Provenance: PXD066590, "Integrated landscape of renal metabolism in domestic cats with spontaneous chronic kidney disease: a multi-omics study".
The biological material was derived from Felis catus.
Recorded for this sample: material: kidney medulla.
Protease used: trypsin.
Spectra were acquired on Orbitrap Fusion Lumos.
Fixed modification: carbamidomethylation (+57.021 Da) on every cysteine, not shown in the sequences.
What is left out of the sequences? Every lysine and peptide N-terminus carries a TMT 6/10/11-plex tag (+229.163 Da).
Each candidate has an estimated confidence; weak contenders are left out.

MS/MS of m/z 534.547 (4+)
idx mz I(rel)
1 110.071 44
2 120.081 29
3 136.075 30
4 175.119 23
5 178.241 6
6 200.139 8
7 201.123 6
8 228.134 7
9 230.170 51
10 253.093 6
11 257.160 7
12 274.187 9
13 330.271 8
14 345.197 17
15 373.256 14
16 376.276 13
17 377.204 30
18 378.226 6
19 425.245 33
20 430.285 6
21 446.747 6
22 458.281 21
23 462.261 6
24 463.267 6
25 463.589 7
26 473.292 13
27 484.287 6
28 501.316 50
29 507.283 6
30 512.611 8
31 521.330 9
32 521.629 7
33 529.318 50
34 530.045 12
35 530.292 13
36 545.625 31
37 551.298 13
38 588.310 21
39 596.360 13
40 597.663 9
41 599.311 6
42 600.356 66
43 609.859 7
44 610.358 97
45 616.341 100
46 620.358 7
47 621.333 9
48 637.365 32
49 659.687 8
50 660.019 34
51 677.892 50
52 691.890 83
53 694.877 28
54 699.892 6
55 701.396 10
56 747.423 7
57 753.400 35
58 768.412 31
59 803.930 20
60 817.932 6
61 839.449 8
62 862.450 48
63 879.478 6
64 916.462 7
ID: DLAAFDKYHDQVVR
Posterior probability: 99%
Other contenders: none
PTMs: only the fixed ones
Monoisotopic mass: 2134.1577 Da
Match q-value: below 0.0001
Explained peaks: 175.119 y1; 274.187 y2; 373.256 y3; 501.316 y4; 616.341 y5; 753.400 y6; 377.204 y6++; 916.462 y7; 637.365 y8++; 425.245 y8+++; 694.877 y9++; 463.589 y9+++; 768.412 y10++; 512.611 y10+++; 803.930 y11++; 839.449 y12++; 597.663 y13+++; 345.197 b1; 458.281 b2; 529.318 b3; 600.356 b4; 747.423 b5; 862.450 b6; 610.358 b7++; 691.890 b8++; 507.283 b9+++; 817.932 b10++; 545.625 b10+++; 588.310 b11+++; 621.333 b12+++; 257.160 y2-NH3; 484.287 y4-NH3; 599.311 y5-NH3; 430.285 a2; 530.045 precursor-H2O++++; 530.292 precursor-NH3++++; 200.139 internal-QV-CO; 228.134 internal-QV; 253.093 internal-HD; 473.292 internal-DK; 521.330 internal-KY; 620.358 internal-FDK; 110.071 H immonium; 120.081 F immonium; 136.075 Y immonium; 230.170 intact tag